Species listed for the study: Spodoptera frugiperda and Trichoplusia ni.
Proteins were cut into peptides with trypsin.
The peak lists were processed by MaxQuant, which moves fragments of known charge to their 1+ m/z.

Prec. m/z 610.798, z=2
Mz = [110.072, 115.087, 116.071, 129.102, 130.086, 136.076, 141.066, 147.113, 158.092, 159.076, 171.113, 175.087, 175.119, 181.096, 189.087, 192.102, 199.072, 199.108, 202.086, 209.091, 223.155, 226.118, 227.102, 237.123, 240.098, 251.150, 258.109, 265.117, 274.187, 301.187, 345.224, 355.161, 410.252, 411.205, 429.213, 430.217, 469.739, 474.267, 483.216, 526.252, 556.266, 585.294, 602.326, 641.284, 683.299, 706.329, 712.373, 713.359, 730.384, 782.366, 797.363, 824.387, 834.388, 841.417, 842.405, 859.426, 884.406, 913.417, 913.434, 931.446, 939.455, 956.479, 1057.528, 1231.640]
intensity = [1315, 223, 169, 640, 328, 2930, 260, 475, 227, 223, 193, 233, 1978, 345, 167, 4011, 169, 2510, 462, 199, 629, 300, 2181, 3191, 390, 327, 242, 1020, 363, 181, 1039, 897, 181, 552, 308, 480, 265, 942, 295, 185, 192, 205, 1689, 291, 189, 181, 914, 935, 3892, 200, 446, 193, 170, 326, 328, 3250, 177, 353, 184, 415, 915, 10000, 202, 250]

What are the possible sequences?
YTPEQQEAVR, high, 99%

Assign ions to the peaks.
175.119 y1
274.187 y2
345.224 y3
474.267 y4
602.326 y5
730.384 y6
859.426 y7
430.217 y7++
956.479 y8
1057.528 y9
265.117 b2
158.092 y1-NH3
585.294 y5-NH3
712.373 y6-H2O
713.359 y6-NH3
841.417 y7-H2O
842.405 y7-NH3
939.455 y8-NH3
469.739 y8-H2O++
237.123 a2
171.113 int AV
181.096 int TP-H2O
199.108 int TP
209.091 int PE-H2O
227.102 int PE
240.098 int EQ-H2O
258.109 int EQ
355.161 int PEQ
483.216 int PEQQ
683.299 int PEQQEA
136.076 Y immonium

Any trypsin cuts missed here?
The peptide contains none.